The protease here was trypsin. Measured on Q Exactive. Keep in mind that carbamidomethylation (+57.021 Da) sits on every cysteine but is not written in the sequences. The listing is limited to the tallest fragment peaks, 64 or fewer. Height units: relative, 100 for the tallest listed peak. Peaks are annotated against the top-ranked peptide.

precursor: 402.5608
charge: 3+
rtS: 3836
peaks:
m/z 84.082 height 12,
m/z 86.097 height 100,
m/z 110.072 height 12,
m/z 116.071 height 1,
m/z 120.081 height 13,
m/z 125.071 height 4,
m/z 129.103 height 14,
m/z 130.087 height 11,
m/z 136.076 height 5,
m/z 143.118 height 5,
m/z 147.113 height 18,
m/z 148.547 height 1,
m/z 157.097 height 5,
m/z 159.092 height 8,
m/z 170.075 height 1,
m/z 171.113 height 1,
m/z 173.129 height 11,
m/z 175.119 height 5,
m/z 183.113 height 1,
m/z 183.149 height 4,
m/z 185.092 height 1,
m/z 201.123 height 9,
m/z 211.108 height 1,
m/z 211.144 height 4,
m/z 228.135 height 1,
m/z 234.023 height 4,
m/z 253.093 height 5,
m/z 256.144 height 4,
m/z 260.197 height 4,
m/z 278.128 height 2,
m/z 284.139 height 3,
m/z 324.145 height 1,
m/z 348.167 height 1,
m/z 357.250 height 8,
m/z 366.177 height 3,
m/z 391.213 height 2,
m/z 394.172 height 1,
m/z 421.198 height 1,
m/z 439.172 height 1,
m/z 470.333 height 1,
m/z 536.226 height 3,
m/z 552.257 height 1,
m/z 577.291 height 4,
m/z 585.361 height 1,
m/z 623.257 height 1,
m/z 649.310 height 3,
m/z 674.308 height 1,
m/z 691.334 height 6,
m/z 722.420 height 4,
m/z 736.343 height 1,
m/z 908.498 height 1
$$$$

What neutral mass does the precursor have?
With 1.00728 as the proton mass, (m/z − 1.00728) × 3 = 1204.661 Da.

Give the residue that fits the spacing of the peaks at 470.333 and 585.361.
They sit 115.028 apart, and that matches aspartate (D) (residue mass 115.027).

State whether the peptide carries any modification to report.
None to report.

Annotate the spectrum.
y1 147.113
y2 260.197
y3 357.250
y4 470.333
y5 585.361
y6 722.420
y7 908.498
b2 201.123
b6 736.343
y1-H2O 129.103
y1-NH3 130.087
b2-H2O 183.113
a2 173.129
int. SP-CO 157.097
int. IP-CO 183.149
int. SP 185.092
int. IP 211.144
int. HD 253.093
int. PW-CO 256.144
int. PW 284.139
int. WH 324.145
int. HDI 366.177
int. PWH 421.198
int. WHD 439.172
int. PWHD 536.226
int. WHDI 552.257
int. PWHDI 649.310
Imm-K-NH3 84.082
Imm-L/I 86.097
Imm-H 110.072
Imm-W 159.092

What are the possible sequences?
ISPWHDIPLK
Match confidence: 0.99
Next best: none found

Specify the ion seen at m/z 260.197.
What appears at m/z 260.197 is y2, namely the last 2 residues (LK), charge 1+.

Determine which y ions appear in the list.
y1, y2, y3, y4, y5, y6 and y7.